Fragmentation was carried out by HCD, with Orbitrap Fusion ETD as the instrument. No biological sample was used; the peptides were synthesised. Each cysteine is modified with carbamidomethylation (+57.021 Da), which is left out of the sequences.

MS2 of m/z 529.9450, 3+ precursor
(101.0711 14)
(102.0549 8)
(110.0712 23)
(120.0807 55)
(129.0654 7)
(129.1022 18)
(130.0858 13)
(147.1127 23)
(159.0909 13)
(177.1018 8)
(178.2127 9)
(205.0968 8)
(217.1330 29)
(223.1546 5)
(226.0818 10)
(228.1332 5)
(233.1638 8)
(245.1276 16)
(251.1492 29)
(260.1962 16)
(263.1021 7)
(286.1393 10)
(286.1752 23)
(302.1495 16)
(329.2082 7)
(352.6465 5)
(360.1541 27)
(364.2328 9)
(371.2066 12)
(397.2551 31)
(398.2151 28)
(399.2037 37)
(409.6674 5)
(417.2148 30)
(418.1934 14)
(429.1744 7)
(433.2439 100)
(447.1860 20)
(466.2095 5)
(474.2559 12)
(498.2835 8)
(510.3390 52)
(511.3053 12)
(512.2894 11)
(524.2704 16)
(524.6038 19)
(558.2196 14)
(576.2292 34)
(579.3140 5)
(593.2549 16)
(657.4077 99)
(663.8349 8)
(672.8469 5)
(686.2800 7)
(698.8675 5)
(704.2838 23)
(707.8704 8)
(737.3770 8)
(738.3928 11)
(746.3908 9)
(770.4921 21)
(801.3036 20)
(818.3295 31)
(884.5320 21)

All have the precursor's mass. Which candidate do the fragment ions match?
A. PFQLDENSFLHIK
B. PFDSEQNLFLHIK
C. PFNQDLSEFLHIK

Choose B, PFDSEQNLFLHIK. A count of matched b and y ions gives 7 for A, 14 for B and 7 for C.

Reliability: 99%
Peaks accounted for: [(657.4077, "y5"), (120.0807, "imm(F)"), (510.3390, "y4"), (576.2292, "b5"), (818.3295, "b7"), (397.2551, "y3"), (217.1330, "a2"), (251.1492, "internal LH"), (398.2151, "internal FLH"), (360.1541, "b3"), (147.1127, "y1"), (704.2838, "b6"), (110.0712, "imm(H)"), (884.5320, "y7"), (770.4921, "y6"), (801.3036, "b7-NH3"), (447.1860, "b4"), (524.6038, "parent-NH3^3 13C"), (129.1022, "y1-H2O"), (260.1962, "y2"), (245.1276, "b2"), (524.2704, "parent-NH3^3"), (558.2196, "b5-H2O"), (101.0711, "imm(Q)"), (130.0858, "y1-NH3"), (511.3053, "internal LFLH"), (364.2328, "internal LHI"), (737.3770, "y12-NH3^2"), (498.2835, "y8-NH3^2"), (663.8349, "y11-NH3^2"), (102.0549, "imm(E)"), (329.2082, "y5^2"), (429.1744, "b4-H2O"), (686.2800, "b6-H2O"), (263.1021, "internal FD"), (223.1546, "internal LH-CO"), (228.1332, "internal NL")]